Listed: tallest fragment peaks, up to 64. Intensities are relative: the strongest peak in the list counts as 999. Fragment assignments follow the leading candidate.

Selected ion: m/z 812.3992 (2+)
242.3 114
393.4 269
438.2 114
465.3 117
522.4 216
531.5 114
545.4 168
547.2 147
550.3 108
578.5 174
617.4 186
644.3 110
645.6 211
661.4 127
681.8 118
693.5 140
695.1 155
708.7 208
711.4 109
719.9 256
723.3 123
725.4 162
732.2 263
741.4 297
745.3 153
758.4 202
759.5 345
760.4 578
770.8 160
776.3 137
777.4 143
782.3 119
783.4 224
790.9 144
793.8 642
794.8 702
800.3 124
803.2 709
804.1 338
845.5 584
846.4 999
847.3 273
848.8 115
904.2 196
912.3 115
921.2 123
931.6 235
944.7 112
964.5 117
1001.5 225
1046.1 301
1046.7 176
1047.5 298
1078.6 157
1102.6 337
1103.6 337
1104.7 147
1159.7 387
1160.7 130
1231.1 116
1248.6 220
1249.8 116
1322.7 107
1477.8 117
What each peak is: y3 +FVK 393.4; y4 +E 522.4; y8 931.6; y9 +D 1046.7; y10 +L 1159.7; y11 +Y 1322.7; b4 465.3; b6 +LD 693.5; b10 1102.6; b13 +EFV 1477.8; y5-H2O 617.4; a5 550.3; precursor-H2O 2+ 803.2; y10 13C 1160.7
Proposed peptide: DDAYLDQPALEFVK
ID confidence: confident, 99%
Alternative assignments: none found
PTMs: none
Molecular formula: C74H110N16O25
Mass error: +0.6 ppm
Cleavages seen: 7 of 13
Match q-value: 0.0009
Order taken from the database: D1-A3, Q7-L10, F12-V13

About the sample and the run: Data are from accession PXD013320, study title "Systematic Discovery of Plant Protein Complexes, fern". Sample origin: Ceratopteris richardii. The peptides come from proteins digested with trypsin. Acquisition instrument: Orbitrap Fusion. The fragment scans are low resolution (about ±0.5 m/z).